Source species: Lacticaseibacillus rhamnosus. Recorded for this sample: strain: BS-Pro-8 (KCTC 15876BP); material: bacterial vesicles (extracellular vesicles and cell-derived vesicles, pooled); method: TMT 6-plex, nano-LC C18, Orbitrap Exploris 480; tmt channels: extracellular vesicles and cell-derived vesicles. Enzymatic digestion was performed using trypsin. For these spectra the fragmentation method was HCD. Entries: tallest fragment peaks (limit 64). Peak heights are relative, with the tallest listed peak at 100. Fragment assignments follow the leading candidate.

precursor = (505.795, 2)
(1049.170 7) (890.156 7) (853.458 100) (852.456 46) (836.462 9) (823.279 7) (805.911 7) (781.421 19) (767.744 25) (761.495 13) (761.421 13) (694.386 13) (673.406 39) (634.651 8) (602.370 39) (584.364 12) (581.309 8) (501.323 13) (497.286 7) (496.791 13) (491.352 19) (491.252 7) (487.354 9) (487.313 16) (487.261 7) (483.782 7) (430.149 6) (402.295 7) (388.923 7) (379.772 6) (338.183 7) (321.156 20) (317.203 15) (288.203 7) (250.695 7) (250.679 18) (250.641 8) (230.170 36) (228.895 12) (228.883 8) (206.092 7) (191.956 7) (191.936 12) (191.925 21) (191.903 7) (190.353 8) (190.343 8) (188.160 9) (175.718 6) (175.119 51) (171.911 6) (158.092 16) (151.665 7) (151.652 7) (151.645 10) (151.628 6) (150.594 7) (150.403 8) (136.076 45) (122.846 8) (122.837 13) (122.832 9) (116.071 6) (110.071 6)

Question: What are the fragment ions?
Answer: [(175.12, "y1 +R"), (338.18, "y2 +Y"), (581.31, "y5 +ATA"), (694.39, "y6 +I"), (317.20, "b1 +(+229.16)-S"), (501.32, "b3 +IA"), (602.37, "b4 +T"), (673.41, "b5 +A"), (836.46, "b6 +Y"), (158.09, "y1-NH3"), (321.16, "y2-NH3"), (584.36, "b4-H2O"), (402.30, "a2"), (496.79, "prec-H2O^2"), (497.29, "prec-NH3^2"), (136.08, "immonium Y"), (230.17, "tag ion")]

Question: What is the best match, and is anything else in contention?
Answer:
1) (+229.16)-SIATAYR (99%)

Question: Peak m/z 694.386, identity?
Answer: m/z: 694.386 | Ion: y6 | Description: the last 6 residues (IATAYR), charge 1+

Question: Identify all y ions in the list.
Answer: y1, y2, y5 and y6.

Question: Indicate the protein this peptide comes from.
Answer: Haloacid dehalogenase (BWR10_04610, A0AAX0K5W6), residues 510 to 516; number of other genes with the same peptide: 4.

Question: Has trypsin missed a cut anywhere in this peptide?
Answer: None present.